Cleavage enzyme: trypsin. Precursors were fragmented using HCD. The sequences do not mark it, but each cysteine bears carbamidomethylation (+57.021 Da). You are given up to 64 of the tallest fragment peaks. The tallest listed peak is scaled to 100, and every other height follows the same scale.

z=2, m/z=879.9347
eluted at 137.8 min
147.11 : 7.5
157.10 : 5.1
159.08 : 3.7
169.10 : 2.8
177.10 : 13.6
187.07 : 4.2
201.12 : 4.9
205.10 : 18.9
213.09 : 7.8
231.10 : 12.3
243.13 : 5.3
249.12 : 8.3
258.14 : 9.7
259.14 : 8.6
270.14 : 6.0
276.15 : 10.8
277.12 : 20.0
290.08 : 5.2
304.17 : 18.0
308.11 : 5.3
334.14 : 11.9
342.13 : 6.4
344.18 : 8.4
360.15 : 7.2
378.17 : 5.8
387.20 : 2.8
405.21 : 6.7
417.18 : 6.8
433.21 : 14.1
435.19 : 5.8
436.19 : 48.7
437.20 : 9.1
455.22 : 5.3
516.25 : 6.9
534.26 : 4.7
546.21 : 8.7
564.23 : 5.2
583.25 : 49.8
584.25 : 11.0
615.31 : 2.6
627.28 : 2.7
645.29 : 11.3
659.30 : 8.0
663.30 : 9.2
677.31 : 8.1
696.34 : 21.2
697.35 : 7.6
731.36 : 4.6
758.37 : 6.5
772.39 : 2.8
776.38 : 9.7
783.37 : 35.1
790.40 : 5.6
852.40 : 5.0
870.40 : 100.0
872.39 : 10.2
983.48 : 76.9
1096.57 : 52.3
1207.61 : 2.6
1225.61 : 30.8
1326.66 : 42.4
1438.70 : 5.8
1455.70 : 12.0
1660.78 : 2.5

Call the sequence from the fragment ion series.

From precursor m/z 879.9347 and charge 2+, the neutral mass comes to 1757.855 Da.

y series, reading in from the C-terminus, initial value water plus a proton (19.018):
y1 147.11: +128.09 = K
y2 276.15: +129.04 = E
y3 436.19: +160.04 = C(+57.02)
y4 583.25: +147.06 = F
y5 696.34: +113.09 = L/I
y6 783.37: +87.03 = S
y7 870.40: +87.03 = S
y8 983.48: +113.08 = L/I
y9 1096.57: +113.09 = L/I
y10 1225.61: +129.04 = E
y11 1326.66: +101.05 = T
y12 1455.70: +129.04 = E
From: last y ion; to: whole peptide (MH+); difference: 303.16 = a gap, perhaps F + R

Starting from a proton (1.007), the b series reads from the N-terminus:
b 157.10: +156.09 = a gap, perhaps R, or G + V
b 304.17: +147.07 = F
b 433.21: +129.04 = E
b 534.26: +101.05 = T
b 663.30: +129.04 = E
b 776.38: +113.08 = L/I

Putting the steps together: <156.09>FETELLSSLFCEK. This is not a full sequence. Leu and Ile weigh the same, so both are written L.

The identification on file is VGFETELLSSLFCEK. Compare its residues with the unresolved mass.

156.09: VG, 156.090 by calculation
Peptide mass: 1757.855 Da (calculated).

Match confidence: 0.99
Fragment annotation: 147.11 y(1), 276.15 y(2), 436.19 y(3), 583.25 y(4), 696.34 y(5), 783.37 y(6), 870.40 y(7), 983.48 y(8), 1096.57 y(9), 1225.61 y(10), 1326.66 y(11), 1455.70 y(12), 157.10 b(2), 304.17 b(3), 433.21 b(4), 534.26 b(5), 663.30 b(6), 776.38 b(7), 258.14 y(2)-H2O, 852.40 y(7)-H2O, 1207.61 y(10)-H2O, 516.25 b(5)-H2O, 645.29 b(6)-H2O, 758.37 b(7)-H2O, 405.21 a(4), 177.10 internal-GF-CO, 201.12 internal-LS, 205.10 internal-GF, 213.09 internal-ET-H2O, 231.10 internal-ET, 243.13 internal-EL, 249.12 internal-FE-CO, 277.12 internal-FE, 290.08 internal-CE, 308.11 internal-FC, 334.14 internal-GFE, 344.18 internal-TEL, 378.17 internal-FET, 435.19 internal-GFET